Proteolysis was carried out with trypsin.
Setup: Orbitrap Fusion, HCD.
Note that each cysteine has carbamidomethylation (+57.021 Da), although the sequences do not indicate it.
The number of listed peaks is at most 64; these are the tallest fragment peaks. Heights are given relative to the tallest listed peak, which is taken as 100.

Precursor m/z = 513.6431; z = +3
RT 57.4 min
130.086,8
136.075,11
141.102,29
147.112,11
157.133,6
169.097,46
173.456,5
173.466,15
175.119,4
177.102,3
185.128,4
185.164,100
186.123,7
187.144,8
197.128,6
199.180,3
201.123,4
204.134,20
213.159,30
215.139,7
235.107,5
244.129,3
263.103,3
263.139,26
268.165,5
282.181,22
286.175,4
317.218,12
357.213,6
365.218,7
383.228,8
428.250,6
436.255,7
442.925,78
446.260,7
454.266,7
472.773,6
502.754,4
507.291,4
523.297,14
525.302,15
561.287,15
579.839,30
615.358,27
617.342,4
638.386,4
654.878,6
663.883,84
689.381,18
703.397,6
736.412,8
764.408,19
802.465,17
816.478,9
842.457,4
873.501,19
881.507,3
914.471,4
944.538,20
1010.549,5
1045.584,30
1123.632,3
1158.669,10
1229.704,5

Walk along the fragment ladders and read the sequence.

A neutral mass of 1537.907 Da follows from the precursor at m/z 513.6431 with charge 3+.

Here is the y series, read from the C-terminus and starting from water plus a proton (19.018):
y1 147.112: +128.094 = K
y2 204.134: +57.022 = G
y3 317.218: +113.084 = L/I
y4 446.260: +129.042 = E
y5 561.287: +115.027 = D
y6 689.381: +128.094 = K
y7 802.465: +113.084 = L/I
y8 873.501: +71.036 = A
y9 944.538: +71.037 = A
y10 1045.584: +101.046 = T
y11 1158.669: +113.085 = L/I
y12 1229.704: +71.035 = A
Mass difference, last y ion to MH+: 309.21 = a gap of unknown composition

From these steps alone: [309.21 Da]ALTAALKDELGK. Read L as L or I.

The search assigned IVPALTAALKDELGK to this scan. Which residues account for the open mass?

Gap 309.21 -> IVP (309.205)
Whole peptide: calculated 1537.908 Da, measured 1537.907.

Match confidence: 0.99
Ions assigned: 130.086 y1-NH3, 141.102 internal PA-CO, 147.112 y1, 157.133 internal AL-CO, 169.097 internal PA, 185.128 internal AL, 185.164 a2, 186.123 y2-H2O, 187.144 internal LT-CO, 197.128 internal VP, 204.134 y2, 213.159 b2, 215.139 internal LT, 244.129 internal KD, 268.165 internal VPA, 282.181 internal PAL, 286.175 internal ALT, 317.218 y3, 357.213 internal LKD, 383.228 internal PALT, 428.250 y4-H2O, 442.925 y13^3, 446.260 y4, 454.266 internal PALTA, 472.773 y9^2, 523.297 y10^2, 525.302 internal PALTAA, 561.287 y5, 579.839 y11^2, 615.358 y12^2, 654.878 y13-H2O^2, 663.883 y13^2, 689.381 y6, 802.465 y7, 873.501 y8, 944.538 y9, 1045.584 y10, 1158.669 y11, 1229.704 y12